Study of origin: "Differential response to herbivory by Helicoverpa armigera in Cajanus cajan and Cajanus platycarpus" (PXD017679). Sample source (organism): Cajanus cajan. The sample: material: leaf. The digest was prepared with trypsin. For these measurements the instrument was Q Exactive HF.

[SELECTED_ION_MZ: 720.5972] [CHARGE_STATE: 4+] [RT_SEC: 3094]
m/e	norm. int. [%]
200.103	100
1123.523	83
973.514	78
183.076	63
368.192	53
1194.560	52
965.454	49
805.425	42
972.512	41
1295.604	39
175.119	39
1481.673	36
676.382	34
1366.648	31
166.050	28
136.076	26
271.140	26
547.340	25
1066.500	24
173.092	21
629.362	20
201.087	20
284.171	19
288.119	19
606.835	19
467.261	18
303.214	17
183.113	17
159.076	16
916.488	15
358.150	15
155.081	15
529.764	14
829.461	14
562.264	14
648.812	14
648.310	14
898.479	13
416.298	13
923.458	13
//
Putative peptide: AQAETGEIKGHYLN(+0.98)ATAGTC(+57.02)EEMIKR (prob. 75%) or something else (prob. 25%)
Precursor neutral mass: 2878.360 Da
Identified fragments: immonium Y (136.076), int. AT-H2O (155.081), int. TG (159.076), int. AT (173.092), y1 (175.119), b2-NH3 (183.076), b2 (200.103), int. AE (201.087), b3 (271.140), int. ETG (288.119), y2 (303.214), int. GHY (358.150), y3 (416.298), y4 (547.340), y9++ (562.264), y11++ (648.310), y11++ M+1 (648.812), y5 (676.382), y6 (805.425), y7 (965.454), y8 (1066.500), y9 (1123.523), y10 (1194.560), y11 (1295.604), y12 (1366.648), y13 (1481.673)